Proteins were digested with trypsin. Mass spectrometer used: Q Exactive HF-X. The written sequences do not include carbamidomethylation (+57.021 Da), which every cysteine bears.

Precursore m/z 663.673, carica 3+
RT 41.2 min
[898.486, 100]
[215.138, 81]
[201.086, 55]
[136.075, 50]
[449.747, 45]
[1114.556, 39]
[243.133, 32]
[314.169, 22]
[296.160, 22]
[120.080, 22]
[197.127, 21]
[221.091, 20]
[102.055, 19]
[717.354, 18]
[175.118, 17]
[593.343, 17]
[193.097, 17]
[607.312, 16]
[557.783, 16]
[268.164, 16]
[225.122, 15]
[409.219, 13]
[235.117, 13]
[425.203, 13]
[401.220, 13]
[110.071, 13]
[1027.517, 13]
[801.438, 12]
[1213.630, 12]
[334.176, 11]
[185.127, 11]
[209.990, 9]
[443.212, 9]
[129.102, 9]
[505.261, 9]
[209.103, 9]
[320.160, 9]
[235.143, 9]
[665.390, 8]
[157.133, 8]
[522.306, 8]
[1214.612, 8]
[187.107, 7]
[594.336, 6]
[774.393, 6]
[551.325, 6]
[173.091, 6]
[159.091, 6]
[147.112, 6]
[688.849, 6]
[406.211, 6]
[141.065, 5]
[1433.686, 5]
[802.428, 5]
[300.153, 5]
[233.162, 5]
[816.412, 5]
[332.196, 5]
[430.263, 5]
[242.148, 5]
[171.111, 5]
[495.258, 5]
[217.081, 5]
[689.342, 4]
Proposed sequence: ELAELGYVSEPHAAIAYR
Estimated probability: 99%
Calculated monoisotopic mass: 1988.0003 Da
Matched intensity: 81%
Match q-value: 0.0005
Measured neutral mass: 1987.997 Da
Residues whose order the peaks leave open: E1-L2, H12-A13, A16-Y17
Labelled peaks:
[898.486, 100] (y8)
[215.138, 81] (a2)
[201.086, 55] (internal AE)
[136.075, 50] (imm. Y)
[449.747, 45] (y8++)
[1114.556, 39] (y10)
[243.133, 32] (b2)
[314.169, 22] (b3)
[296.160, 22] (b3-H2O)
[120.080, 22] (?)
[197.127, 21] (?)
[221.091, 20] (internal GY)
[102.055, 19] (a1)
[717.354, 18] (y13++)
[175.118, 17] (y1)
[593.343, 17] (y5)
[193.097, 17] (internal GY-CO)
[607.312, 16] (y11++)
[557.783, 16] (y10++)
[268.164, 16] (?)
[225.122, 15] (b2-H2O)
[409.219, 13] (y3)
[235.117, 13] (internal PH)
[425.203, 13] (b4-H2O)
[401.220, 13] (y7++)
[110.071, 13] (imm. H)
[1027.517, 13] (y9)
[801.438, 12] (y7)
[1213.630, 12] (y11)
[334.176, 11] (internal LGY)
[185.127, 11] (internal LA)
[209.990, 9] (?)
[443.212, 9] (b4)
[129.102, 9] (?)
[505.261, 9] (y9-H2O++)
[209.103, 9] (internal HA)
[320.160, 9] (internal GYV)
[235.143, 9] (?)
[665.390, 8] (?)
[157.133, 8] (internal LA-CO)
[522.306, 8] (y4)
[1214.612, 8] (?)
[187.107, 7] (internal VS)
[594.336, 6] (?)
[774.393, 6] (?)
[551.325, 6] (?)
[173.091, 6] (internal AE-CO)
[159.091, 6] (?)
[147.112, 6] (?)
[688.849, 6] (y12++)
[406.211, 6] (?)
[141.065, 5] (?)
[1433.686, 5] (?)
[802.428, 5] (?)
[300.153, 5] (internal ELG)
[233.162, 5] (?)
[816.412, 5] (?)
[332.196, 5] (?)
[430.263, 5] (?)
[242.148, 5] (?)
[171.111, 5] (internal LG)
[495.258, 5] (?)
[217.081, 5] (internal SE)
[689.342, 4] (?)